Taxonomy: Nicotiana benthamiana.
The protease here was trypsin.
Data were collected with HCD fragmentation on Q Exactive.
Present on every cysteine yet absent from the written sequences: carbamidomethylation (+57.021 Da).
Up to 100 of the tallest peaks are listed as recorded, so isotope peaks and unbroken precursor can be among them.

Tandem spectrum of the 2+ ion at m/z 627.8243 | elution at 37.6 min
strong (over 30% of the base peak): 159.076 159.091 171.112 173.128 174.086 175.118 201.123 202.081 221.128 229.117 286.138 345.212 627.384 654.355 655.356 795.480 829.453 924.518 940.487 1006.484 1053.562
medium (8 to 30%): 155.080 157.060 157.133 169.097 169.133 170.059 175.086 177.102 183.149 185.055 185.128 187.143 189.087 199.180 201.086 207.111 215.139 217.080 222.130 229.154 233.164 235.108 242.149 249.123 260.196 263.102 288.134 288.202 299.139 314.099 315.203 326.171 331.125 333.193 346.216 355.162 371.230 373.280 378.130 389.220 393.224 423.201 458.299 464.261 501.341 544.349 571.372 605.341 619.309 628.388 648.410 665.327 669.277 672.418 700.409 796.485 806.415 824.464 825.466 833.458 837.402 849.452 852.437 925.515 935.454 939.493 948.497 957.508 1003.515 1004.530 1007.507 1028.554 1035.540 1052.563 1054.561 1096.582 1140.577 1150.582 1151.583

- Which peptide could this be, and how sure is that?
  NSEEFFQLLK
Conf.: 99%

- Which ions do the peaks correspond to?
  174.086 -> a2, 185.055 -> b2-17, 202.081 -> b2, 260.196 -> y2, 314.099 -> b3-17, 331.125 -> b3, 373.280 -> y3, 501.341 -> y4, 619.309 -> parent-17^2, 648.410 -> y5, 795.480 -> y6, 796.485 -> y6 13C, 924.518 -> y7, 925.515 -> y7 13C, 1035.540 -> y8-18, 1053.562 -> y8, 1054.561 -> y8 13C, 1140.577 -> y9

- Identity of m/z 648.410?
  m/z 648.410 corresponds to y5, i.e. the last 5 residues (FQLLK), charge 1+.

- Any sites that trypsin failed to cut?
  None were missed.

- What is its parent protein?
  serine--tRNA ligase (LOC104233086, A0A1U7WXP3, Nicotiana sylvestris), residues 311 to 320; number of other genes with the same peptide: 1.